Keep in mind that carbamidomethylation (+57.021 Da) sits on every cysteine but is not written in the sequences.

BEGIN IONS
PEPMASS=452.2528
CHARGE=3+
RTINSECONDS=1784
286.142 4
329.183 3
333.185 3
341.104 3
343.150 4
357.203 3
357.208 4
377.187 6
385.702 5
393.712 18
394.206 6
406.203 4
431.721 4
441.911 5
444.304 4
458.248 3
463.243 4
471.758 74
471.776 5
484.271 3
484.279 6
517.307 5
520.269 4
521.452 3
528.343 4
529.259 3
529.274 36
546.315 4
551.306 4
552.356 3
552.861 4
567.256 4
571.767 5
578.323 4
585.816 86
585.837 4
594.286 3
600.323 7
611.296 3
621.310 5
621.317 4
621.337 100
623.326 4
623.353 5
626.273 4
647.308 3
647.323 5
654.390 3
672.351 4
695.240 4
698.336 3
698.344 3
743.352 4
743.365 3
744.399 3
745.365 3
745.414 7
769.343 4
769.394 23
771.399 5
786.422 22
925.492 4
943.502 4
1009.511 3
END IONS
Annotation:
mz,ion
786.422,y6
393.712,y6++
471.758,y8++ +GV
529.274,y9++ +D
585.816,y10++ +L
621.337,y11++ +A
672.351,y5-NH3
769.394,y6-NH3
925.492,y8-NH3
463.243,y8-NH3++
520.269,y9-H2O++
286.142,int(LDG)
Peptide call: IALDGVPQETRR (probable)
Modifications: none
Elemental formula: C57H99N19O19
Calculated mass: 1353.7365 Da
Mass error: +0.1 ppm
Bond coverage: 5 of 11
Taxon: Candidatus Lokiarchaeum
Measured neutral mass: 1353.737 Da
Order not shown by the fragments: G5-V6, P7-R12

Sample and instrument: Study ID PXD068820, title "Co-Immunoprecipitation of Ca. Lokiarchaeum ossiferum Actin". The sample was sourced from Candidatus Lokiarchaeum ossiferum. Recorded for this sample: material: formaldehyde-crosslinked cell lysate; treatment: anti-Lokiactin antibody pull-down; extract: immunoprecipitation, on-bead digest. The digestion used trypsin. What were the spectra measured on? timsTOF HT.